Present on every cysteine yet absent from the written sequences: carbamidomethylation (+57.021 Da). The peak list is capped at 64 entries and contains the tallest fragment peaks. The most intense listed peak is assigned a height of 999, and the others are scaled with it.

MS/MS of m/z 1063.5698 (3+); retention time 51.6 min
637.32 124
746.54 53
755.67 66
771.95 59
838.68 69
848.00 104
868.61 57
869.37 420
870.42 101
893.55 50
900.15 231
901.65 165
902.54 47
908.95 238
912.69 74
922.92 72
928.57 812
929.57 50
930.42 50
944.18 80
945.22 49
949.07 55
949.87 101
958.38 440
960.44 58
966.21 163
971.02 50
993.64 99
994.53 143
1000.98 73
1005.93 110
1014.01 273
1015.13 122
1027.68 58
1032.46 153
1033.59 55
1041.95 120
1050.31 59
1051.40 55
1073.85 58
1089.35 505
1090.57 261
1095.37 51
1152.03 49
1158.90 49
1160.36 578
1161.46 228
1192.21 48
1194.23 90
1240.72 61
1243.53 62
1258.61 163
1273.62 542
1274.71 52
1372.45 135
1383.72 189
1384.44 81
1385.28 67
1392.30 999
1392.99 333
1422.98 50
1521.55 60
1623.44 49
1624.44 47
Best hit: EYIPAVEAGLRDAMENGVLAGYPLVDVKAK
Posterior probability: 99%
Alternatives: nothing close
Mods: none
Monoisotopic mass: 3187.6587 Da
Explained intensity: 64%
Cleavages seen: 9 of 29
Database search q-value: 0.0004
Organism: Trichococcus patagoniensis
Observed mass: 3187.688 Da
Order not fixed by the main ion series: E1-Y2, P4-V6, A8-G17, L19-A20, P23-K30
Fragment ions: 637.32 [y12^2] | 869.37 [y8] | 870.42 [y8 M+1] | 900.15 [b17-18^2 or b17-17^2] | 908.95 [b17^2] | 928.57 [y27^3] | 949.87 [b18-17^2 or b18-18^2] | 958.38 [b18^2] | 966.21 [y28^3] | 1005.93 [b19-18^2] | 1032.46 [y9] | 1033.59 [y9 M+1] | 1041.95 [b20-17^2 or b20-18^2] | 1050.31 [b20^2] | 1089.35 [y10] | 1160.36 [y11 or b22^2] | 1194.23 [y23^2] | 1258.61 [y24^2] | 1273.62 [y12] | 1274.71 [y12 M+1] | 1372.45 [b26^2 or y13] | 1383.72 [y27-17^2 or y27-18^2] | 1392.30 [y27^2]

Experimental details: This one is from Trichococcus patagoniensis. Recorded for this sample: strain: DSM 18806T; material: cells; treatment: growth at 0 °C; extract: French press lysate, in-gel tryptic digest; fraction: gel slice b. The protein sample was treated with trypsin for digestion. The mass spectrometer used was LTQ Orbitrap, with CID as the fragmentation method. Expect fragment mass errors of up to 0.5 m/z.